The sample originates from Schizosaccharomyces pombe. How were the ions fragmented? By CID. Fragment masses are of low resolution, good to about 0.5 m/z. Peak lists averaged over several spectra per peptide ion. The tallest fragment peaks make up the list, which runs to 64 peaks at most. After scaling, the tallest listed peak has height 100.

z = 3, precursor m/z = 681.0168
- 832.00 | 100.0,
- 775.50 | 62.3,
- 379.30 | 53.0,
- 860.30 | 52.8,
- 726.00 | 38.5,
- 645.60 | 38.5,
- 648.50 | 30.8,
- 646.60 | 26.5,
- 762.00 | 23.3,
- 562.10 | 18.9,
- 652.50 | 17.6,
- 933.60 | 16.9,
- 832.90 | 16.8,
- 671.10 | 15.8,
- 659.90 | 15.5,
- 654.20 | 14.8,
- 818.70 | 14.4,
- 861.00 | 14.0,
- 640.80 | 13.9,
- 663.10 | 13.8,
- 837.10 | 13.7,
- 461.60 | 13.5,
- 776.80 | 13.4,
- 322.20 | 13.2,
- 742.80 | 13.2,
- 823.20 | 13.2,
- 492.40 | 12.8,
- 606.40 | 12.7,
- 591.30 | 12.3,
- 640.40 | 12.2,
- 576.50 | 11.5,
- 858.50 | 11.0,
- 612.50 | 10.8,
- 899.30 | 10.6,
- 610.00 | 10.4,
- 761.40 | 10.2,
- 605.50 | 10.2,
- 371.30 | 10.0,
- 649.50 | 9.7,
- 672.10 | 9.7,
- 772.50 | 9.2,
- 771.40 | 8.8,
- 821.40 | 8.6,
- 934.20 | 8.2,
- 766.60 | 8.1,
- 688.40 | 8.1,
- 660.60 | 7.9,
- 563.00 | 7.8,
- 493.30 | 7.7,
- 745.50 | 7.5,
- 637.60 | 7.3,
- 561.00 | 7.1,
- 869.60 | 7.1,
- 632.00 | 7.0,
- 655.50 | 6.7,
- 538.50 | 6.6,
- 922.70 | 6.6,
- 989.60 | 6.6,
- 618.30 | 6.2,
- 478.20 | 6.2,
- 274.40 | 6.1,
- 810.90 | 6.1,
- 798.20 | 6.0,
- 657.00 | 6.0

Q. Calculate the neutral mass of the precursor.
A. Subtract 1.00728 from the m/z and multiply the result by 3: 2040.029 Da.

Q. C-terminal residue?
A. Arginine, R.

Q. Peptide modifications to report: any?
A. Affirmative: carbamidomethylation on C7 and oxidation on M10.

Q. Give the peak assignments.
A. 322.20: y2 +FR; 379.30: y3 +G; 492.40: y4 +L; 591.30: y5 +V; 648.50: y6 +G; 761.40: y7 +L; 818.70: y8 +G; 660.60: y13 2+; 821.40: b8; 612.50: b12 2+; 640.80: b13 2+ +G; 726.00: b15 2+ +LG; 775.50: b16 2+ +V; 832.00: b17 2+ +L; 860.30: b18 2+ +G; 934.20: b19 2+ +F; 632.00: b13-H2O 2+; 766.60: b16-H2O 2+; 823.20: b17-H2O 2+; 649.50: y6 iso1

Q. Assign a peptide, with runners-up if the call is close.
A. VNGGYAC(cam)VAM(ox)IAGLGVLGFR - firm

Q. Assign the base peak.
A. m/z 832.00, ion b17 2+, the first 17 residues (VNGGYACVAMIAGLGVL), charge 2+.

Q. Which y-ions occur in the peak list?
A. y2, y3, y4, y5, y6, y7, y8 and y13.